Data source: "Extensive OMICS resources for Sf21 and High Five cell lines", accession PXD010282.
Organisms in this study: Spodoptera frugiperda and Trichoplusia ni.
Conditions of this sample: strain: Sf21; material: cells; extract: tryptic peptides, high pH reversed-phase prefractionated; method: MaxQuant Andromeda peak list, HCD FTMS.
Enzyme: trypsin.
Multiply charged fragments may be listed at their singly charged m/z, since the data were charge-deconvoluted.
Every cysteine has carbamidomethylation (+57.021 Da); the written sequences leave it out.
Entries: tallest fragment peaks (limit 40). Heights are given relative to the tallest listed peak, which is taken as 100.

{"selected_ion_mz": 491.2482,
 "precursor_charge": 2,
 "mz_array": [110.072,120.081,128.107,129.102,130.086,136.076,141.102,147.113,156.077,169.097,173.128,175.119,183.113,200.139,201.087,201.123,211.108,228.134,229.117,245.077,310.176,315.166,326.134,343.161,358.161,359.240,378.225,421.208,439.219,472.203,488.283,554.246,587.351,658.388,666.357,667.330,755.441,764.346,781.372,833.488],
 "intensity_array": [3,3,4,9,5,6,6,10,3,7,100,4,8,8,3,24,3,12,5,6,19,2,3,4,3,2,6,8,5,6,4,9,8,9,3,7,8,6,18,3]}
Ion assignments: y1 +K = 147.113; y2 +Y = 310.176; y3 +E = 439.219; y4 +D = 554.246; y5 +L = 667.330; y6 +N = 781.372; b2 +SL = 201.123; b3 +N = 315.166; y1-H2O = 129.102; y1-NH3 = 130.086; y3-H2O = 421.208; y6-NH3 = 764.346; b2-H2O = 183.113; a2 = 173.128; internal-LN-CO = 200.139; internal-LN = 228.134; internal-LD = 229.117; internal-DE = 245.077; internal-NLD = 343.161; internal-LDE = 358.161; internal-NLDE = 472.203; imm(Y) = 136.076
Peptide matches:
#1 SLNLDEYK | very high, 99%
Precursor mass error: +0.4 ppm
Bonds covered: 6 of 7
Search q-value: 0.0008
Precursor neutral mass: 980.482 Da